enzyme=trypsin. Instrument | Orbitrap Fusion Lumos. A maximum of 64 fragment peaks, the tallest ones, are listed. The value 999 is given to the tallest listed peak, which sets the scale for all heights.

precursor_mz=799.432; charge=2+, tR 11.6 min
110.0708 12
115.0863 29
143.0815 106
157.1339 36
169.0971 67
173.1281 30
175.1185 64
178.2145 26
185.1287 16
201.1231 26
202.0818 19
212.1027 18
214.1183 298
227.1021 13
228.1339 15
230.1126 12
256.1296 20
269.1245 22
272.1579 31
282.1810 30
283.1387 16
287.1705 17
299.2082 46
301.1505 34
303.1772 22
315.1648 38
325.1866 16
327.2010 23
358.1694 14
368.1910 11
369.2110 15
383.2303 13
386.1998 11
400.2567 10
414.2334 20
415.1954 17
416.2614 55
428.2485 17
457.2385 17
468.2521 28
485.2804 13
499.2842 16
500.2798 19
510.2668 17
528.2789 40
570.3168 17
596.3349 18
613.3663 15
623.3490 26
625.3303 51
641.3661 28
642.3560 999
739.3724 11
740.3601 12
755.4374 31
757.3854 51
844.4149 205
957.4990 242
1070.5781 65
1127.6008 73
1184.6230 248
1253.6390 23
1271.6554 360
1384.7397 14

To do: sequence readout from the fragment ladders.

The precursor's neutral mass is 1596.849 Da, given m/z 799.432 and charge 2+.

From a start of water plus a proton (19.018), the y ions read from the C-terminal end:
y1 175.1185: +156.1007 = R
y2 303.1772: +128.0587 = Q
y3 416.2614: +113.0842 = L/I
y5 642.3560: +226.0946 = maybe E + P; order not shown
y6 757.3854: +115.0294 = D
y7 844.4149: +87.0295 = S
y8 957.4990: +113.0841 = L/I
y9 1070.5781: +113.0791 = L/I
y10 1127.6008: +57.0227 = G
y11 1184.6230: +57.0222 = G
y12 1271.6554: +87.0324 = S
y13 1384.7397: +113.0843 = L/I
From the final y ion to the full peptide (MH+): 213.12 = maybe G + R, or N + V; order not shown

b ladder as read from the N-terminus, with a proton (1.007) as the base:
b2 143.0815: +142.0742 = a gap consistent with A + A
b3 214.1183: +71.0368 = A
b4 327.2010: +113.0827 = L/I
b5 414.2334: +87.0324 = S
b ion 528.2789: +114.0455 = a gap consistent with N, or G + G
b ion 641.3661: +113.0872 = L/I

Combined: {142.0742}ALSGGLLSD{226.0946}LQR. These steps give only the mass of each gap. Any L could be I.

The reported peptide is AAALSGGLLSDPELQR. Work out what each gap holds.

AA weighs 142.074, for the gap of 142.0742.
PE weighs 226.095, for the gap of 226.0946.
Whole peptide: calculated 1596.847 Da, measured 1596.849.

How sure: 99%
Labelled peaks:
ion	m/z
a2+	115.0863
b2+	143.0815
int. AL-CO	157.1339
int. LS-CO	173.1281
y1+	175.1185
int. AL	185.1287
int. LS	201.1231
int. SGG	202.0818
b3+	214.1183
int. PE	227.1021
int. GGL	228.1339
int. ALS	272.1579
a4+	299.2082
y2+	303.1772
int. LSGG	315.1648
b4+	327.2010
b5+	414.2334
y3+	416.2614
a7+	500.2798
b7-H2O+	510.2668
b7+	528.2789
a8+	613.3663
b8-H2O+	623.3490
y5-NH3+	625.3303
b8+	641.3661
y5+	642.3560
y6-H2O+	739.3724
y6-NH3+	740.3601
y6+	757.3854
y7+	844.4149
y8+	957.4990
y9+	1070.5781
y10+	1127.6008
y11+	1184.6230
y12-H2O+	1253.6390
y12+	1271.6554
y13+	1384.7397